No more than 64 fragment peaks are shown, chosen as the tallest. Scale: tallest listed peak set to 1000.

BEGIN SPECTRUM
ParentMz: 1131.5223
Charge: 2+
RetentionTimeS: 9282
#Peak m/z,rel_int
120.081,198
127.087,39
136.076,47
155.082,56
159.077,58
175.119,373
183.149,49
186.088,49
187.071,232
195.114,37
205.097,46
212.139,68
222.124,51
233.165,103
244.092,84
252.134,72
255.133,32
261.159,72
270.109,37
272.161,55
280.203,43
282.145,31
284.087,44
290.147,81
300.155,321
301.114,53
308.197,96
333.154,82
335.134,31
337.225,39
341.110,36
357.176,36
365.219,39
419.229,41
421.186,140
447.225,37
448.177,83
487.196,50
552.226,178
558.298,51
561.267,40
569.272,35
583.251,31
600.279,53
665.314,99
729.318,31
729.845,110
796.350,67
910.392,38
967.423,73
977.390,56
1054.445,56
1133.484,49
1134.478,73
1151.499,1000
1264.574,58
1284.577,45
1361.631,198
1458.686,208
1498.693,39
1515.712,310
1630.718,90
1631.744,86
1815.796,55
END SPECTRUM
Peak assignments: 175.119 (y1 +R), 290.147 (y2 +D), 421.186 (y3 +M), 552.226 (y4 +M), 665.314 (y5 +L), 796.350 (y6 +M), 910.392 (y7 +N), 967.423 (y8 +G), 1054.445 (y9 +S), 1151.499 (y10 +P), 1264.574 (y11 +L), 1361.631 (y12 +P), 1458.686 (y13 +P), 729.845 (y13(2+)), 1515.712 (y14 +G), 187.071 (b2 +GE), 300.155 (b3 +L), 447.225 (b4 +F), 1133.484 (y10-18), 1134.478 (y10-17), 1498.693 (y14-17), 282.145 (b3-18), 729.318 (b7-18), 159.077 (a2), 272.161 (a3), 419.229 (a4), 127.087 (int GP-28), 155.082 (int GP), 186.088 (int GQ), 195.114 (int PP), 205.097 (int FG), 233.165 (int LF-28), 244.092 (int QD), 252.134 (int GPP), 261.159 (int LF), 270.109 (int DGP), 301.114 (int GQD), 308.197 (int PPL), 333.154 (int FGQ), 365.219 (int GPPL), 487.196 (int PSGNM), 600.279 (int PSGNML), 120.081 (immonium F)
Ranked matches: {"GELFGQDGPPLPSGNMLMMDR": "99%"}
Mods: none | Molecular formula: C96H152N26O31S3 | Calculated monoisotopic mass: 2261.0279 Da | Explained intensity: 83% | Backbone bonds with an ion: 17 of 20 | Protein's organism: Proteus mirabilis | Neutral mass: 2261.030 Da

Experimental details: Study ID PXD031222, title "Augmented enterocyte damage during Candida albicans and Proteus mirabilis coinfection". Species in the dataset: Candida albicans and Proteus mirabilis HI4320. Enzyme: trypsin. Data acquired on Q Exactive HF.